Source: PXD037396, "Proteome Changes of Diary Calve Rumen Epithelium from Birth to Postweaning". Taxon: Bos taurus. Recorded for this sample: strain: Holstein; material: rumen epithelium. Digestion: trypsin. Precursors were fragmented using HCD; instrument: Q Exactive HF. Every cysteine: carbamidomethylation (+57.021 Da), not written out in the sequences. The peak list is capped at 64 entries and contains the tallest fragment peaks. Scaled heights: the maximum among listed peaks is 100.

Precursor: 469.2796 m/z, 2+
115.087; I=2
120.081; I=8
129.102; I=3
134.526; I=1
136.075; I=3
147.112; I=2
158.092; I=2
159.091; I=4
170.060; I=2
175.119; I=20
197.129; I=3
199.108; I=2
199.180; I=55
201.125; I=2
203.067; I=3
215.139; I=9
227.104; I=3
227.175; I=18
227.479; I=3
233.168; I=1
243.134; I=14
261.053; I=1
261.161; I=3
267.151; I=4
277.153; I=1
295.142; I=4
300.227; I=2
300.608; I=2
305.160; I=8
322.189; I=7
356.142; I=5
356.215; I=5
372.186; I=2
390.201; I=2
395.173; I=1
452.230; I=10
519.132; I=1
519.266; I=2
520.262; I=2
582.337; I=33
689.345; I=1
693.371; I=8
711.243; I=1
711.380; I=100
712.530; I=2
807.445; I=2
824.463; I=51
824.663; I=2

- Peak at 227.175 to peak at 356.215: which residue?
  The match is glutamate (E): gap 129.040, residue mass 129.043.

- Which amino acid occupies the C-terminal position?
  R = arginine.

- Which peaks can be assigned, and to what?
  immonium F	120.081
y1-NH3	158.092
y1	175.119
a2	199.180
int(LE-CO)	215.139
b2	227.175
int(LE)	243.134
int(IF)	261.161
int(FF-CO)	267.151
int(FF)	295.142
y2-NH3	305.160
y2	322.189
b3	356.215
int(EIF)	390.201
y3-NH3	452.230
y4	582.337
y5-H2O	693.371
y5	711.380
y6-NH3	807.445
y6	824.463

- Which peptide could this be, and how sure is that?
  ILEIFFR
Conf.: 0.90
Not ruled out: none

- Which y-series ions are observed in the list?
  y1, y2, y4, y5 and y6.

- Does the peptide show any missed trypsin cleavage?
  No site was missed.